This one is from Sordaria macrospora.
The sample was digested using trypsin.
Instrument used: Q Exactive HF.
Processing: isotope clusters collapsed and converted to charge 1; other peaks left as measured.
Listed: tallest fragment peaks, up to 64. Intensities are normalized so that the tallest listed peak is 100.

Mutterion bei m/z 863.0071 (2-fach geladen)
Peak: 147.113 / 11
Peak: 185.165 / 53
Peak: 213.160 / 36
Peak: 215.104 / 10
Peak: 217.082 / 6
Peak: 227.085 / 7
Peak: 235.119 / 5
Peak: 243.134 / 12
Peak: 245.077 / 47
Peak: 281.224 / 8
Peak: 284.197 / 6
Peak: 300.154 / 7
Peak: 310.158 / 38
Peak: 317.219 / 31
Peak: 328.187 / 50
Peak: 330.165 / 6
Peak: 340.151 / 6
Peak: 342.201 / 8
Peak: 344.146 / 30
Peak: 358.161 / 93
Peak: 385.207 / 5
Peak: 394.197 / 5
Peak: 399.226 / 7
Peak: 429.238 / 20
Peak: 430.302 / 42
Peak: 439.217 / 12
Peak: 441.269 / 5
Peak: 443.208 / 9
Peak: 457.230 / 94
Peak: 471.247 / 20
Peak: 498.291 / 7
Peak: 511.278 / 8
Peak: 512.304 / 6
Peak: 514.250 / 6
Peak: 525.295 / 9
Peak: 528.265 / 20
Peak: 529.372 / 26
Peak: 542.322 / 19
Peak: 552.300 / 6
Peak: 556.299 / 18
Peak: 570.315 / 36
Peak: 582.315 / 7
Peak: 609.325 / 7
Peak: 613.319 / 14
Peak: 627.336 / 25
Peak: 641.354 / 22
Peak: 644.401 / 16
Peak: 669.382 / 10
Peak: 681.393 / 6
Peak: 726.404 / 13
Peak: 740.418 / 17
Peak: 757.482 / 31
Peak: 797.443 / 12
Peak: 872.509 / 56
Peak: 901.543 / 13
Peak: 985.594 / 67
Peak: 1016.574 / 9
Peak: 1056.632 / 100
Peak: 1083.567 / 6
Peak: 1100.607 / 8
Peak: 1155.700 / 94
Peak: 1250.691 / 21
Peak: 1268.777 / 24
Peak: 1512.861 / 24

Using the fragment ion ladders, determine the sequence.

The precursor at m/z 863.0071 with charge 2+ has a neutral mass of 1724.000 Da.

y ladder as read from the C-terminus, with water plus a proton (19.018) as the base:
y1 147.113: +128.095 = K
y3 317.219: +170.106 = a gap that may be A + V, or G + L/I (this step gives no order)
y4 430.302: +113.083 = L/I
y5 529.372: +99.070 = V
y6 644.401: +115.029 = D
y7 757.482: +113.081 = L/I
y8 872.509: +115.027 = D
y9 985.594: +113.085 = L/I
y10 1056.632: +71.038 = A
y11 1155.700: +99.068 = V
y12 1268.777: +113.077 = L/I
y14 1512.861: +244.084 = a gap that may be D + E, or M(+15.99) + P (this step gives no order)
Between the last y ion and the whole peptide (MH+): 212.15 = a gap that may be L/I + V (this step gives no order)

From the N-terminus, the b series, with one proton (1.007) as its origin:
b2 213.160: +212.153 = a gap that may be L/I + V (this step gives no order)
b3 328.187: +115.027 = D
b4 457.230: +129.043 = E
b5 570.315: +113.085 = L/I
b6 669.382: +99.067 = V
b7 740.418: +71.036 = A

What the steps support is [212.153]DELVALDLDVL[170.106]K; they leave the rest open. Mass does not tell L from I, so L stands for either.

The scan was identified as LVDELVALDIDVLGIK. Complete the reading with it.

212.153: LV, 212.152 by calculation
170.106: GI, 170.106 by calculation
Its calculated mass is 1723.997 Da, and the precursor gives 1724.000.

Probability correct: 99%
Matched peaks: 147.113 y1 | 317.219 y3 | 430.302 y4 | 529.372 y5 | 644.401 y6 | 757.482 y7 | 872.509 y8 | 985.594 y9 | 1056.632 y10 | 1155.700 y11 | 1268.777 y12 | 1512.861 y14 | 213.160 b2 | 328.187 b3 | 457.230 b4 | 570.315 b5 | 669.382 b6 | 740.418 b7 | 439.217 b4-H2O | 552.300 b5-H2O | 185.165 a2 | 429.238 a4 | 542.322 a5 | 215.104 int VD | 217.082 int DE-CO | 243.134 int EL | 245.077 int DE | 284.197 int LVA | 300.154 int ALD | 340.151 int DEL-H2O | 342.201 int ELV | 344.146 int VDE | 358.161 int DEL | 385.207 int DVLG | 399.226 int VALD | 441.269 int IDVL